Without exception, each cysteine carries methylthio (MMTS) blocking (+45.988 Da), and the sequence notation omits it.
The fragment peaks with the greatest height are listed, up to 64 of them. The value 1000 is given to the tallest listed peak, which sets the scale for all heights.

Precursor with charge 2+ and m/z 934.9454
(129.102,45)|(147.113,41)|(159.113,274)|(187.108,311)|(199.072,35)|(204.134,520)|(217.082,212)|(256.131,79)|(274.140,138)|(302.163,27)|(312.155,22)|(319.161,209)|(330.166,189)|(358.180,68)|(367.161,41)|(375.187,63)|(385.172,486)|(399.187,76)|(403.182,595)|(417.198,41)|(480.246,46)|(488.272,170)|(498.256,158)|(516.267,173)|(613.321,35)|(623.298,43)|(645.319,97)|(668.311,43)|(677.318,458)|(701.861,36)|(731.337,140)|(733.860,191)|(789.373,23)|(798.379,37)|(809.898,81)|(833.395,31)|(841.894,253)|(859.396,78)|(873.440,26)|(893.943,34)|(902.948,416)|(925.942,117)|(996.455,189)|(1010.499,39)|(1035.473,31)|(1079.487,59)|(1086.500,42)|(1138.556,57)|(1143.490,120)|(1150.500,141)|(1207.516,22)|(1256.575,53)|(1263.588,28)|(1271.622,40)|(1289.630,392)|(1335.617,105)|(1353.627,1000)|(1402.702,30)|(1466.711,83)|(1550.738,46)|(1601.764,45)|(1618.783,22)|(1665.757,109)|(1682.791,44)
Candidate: not identified

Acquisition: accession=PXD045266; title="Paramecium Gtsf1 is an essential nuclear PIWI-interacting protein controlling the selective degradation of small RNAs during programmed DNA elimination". Species sampled: Paramecium triaurelia. Experimental condition: strain: 51; material: whole cells; time: about 1.5 h before onset of autogamy; extract: anti-FLAG immunoprecipitation. Proteolysis: trypsin. The measurements were made on LTQ Orbitrap Elite.